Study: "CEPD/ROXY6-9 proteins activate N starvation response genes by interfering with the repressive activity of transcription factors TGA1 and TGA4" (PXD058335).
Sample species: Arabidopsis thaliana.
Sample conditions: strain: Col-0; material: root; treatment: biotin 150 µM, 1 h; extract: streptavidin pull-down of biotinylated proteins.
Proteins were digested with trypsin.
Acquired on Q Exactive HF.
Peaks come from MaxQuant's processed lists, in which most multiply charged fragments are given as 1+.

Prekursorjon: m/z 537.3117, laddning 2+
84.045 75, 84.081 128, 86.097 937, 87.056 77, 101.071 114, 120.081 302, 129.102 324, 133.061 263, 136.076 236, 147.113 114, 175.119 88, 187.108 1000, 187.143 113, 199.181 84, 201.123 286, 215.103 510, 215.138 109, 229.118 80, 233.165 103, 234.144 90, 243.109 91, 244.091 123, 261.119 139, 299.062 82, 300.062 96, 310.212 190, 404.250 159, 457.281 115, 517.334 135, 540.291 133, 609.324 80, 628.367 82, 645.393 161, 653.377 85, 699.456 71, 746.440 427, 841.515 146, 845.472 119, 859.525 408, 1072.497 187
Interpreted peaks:
187.108,a2
86.097,L/I immonium
215.103,b2
746.440,y7
859.525,y8
129.102,y1-H2O
201.123,internal LS
645.393,y6
404.250,y4
841.515,y8-H2O
517.334,y5
84.081,K-NH3 immonium
147.113,y1
101.071,Q immonium
187.143,internal LT-CO
215.138,internal LT
234.144,y2
628.367,y6-NH3
84.045,Q-NH3 immonium
Candidates, best first:
1. DVLTQLGLSK (very high)
PTMs: none; Chemical formula: C47H84N12O16; Mass error: -3.7 ppm; Intensity explained: 66%; Bond coverage: 7 of 9; Residues the ladder does not order: D1-V2, G7-L8